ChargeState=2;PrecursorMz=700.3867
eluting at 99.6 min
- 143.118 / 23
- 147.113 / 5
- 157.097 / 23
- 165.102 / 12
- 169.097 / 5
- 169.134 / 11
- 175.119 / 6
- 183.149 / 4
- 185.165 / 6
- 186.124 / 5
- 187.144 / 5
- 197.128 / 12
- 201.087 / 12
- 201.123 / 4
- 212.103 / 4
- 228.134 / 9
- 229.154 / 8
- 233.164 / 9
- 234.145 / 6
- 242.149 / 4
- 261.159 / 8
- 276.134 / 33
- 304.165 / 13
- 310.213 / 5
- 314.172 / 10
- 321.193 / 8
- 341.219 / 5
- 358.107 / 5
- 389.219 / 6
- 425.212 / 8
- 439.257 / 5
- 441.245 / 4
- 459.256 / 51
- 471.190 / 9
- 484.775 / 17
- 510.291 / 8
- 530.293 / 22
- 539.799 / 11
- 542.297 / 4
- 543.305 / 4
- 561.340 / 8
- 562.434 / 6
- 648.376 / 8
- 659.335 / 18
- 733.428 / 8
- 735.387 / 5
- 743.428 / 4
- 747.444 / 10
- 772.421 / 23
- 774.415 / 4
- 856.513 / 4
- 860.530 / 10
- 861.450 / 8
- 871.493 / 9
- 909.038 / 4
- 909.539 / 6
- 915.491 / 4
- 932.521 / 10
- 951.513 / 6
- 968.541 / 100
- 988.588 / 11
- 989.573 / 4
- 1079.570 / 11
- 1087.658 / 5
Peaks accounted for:
- 147.113: y1
- 234.145: y2
- 459.256: y5
- 530.293: y6
- 659.335: y7
- 772.421: y8
- 871.493: y9
- 968.541: y10
- 484.775: y10 2+
- 157.097: b1
- 304.165: b2
- 441.245: y5-H2O
- 951.513: y10-NH3
- 1079.570: y11-NH3
- 539.799: y11-H2O 2+
- 169.097: AP internal
- 169.134: PV-CO internal
- 197.128: PV internal
- 276.134: FQ internal
- 310.213: PVI internal
- 439.257: PVIE internal
- 510.291: PVIEA internal
Peptide call: [Carbamyl]-IFQPVIEAPGASK
Probability correct: 90%
Theoretical neutral mass: 1398.7507 Da | Share of listed intensity explained: 57% | Backbone bonds with an ion: 10 of 12 | Taxon: Homo sapiens | Neutral mass: 1398.759 Da | Residues the ladder does not order: P9-A11
Further peaks fit a co-eluting peptide: AELVQLVSPFLGK/2 at m/z 700.91, with b2 201.087, b3 314.172, y5 561.340, y6 648.376, y7 747.444, y8 860.530, y9 988.588

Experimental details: The sample analysed here came from Homo sapiens. Conditions of this sample: strain: NB4; material: cells; medium: RPMI-1640; method: label-free nanoLC-MS/MS, Q Exactive, Top10 HCD. Digestion was done with trypsin. Precursors were fragmented using HCD.